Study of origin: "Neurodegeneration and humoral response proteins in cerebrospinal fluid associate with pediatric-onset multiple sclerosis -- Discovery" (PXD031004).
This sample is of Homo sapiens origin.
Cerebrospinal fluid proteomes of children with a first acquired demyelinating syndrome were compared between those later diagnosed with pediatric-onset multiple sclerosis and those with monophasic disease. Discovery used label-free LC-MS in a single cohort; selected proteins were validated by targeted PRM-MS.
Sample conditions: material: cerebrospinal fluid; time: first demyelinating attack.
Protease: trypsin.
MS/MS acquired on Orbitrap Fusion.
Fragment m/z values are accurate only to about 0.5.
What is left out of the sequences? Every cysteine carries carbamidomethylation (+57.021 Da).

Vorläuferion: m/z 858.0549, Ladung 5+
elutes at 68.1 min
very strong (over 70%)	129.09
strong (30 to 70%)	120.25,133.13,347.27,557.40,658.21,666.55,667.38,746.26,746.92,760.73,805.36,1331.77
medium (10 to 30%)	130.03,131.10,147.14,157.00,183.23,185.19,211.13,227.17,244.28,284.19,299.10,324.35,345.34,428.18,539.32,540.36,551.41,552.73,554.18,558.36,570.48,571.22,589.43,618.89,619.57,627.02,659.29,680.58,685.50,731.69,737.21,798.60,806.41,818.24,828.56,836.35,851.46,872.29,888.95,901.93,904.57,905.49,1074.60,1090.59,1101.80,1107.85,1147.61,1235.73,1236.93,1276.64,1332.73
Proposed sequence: KDTVIKPLLVEPEGLEKETTFNSLLCPSGGEVSEELSLK (confidence 0.99)
PTMs: only the fixed ones; Calculated monoisotopic mass: 4285.2291 Da; Matched intensity: 44%; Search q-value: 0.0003; Protein: Alpha-2-macroglobulin (A2M, P01023); Residues: 896-934; Organism: Homo sapiens
Assigned peaks:
mz,ion
120.25,imm. F
129.09,y1-H2O
147.14,y1
227.17,b2-NH3
244.28,b2
345.34,b3
347.27,y3
539.32,b5-H2O
540.36,b5-NH3
557.40,b5
589.43,y5
618.89,b11++
666.55,y13++
685.50,b6
760.73,b14++
805.36,y7
806.41,y7 isotope
904.57,y8
1090.59,y10
1107.85,b10
1147.61,y11
1331.77,y13
1332.73,y13 isotope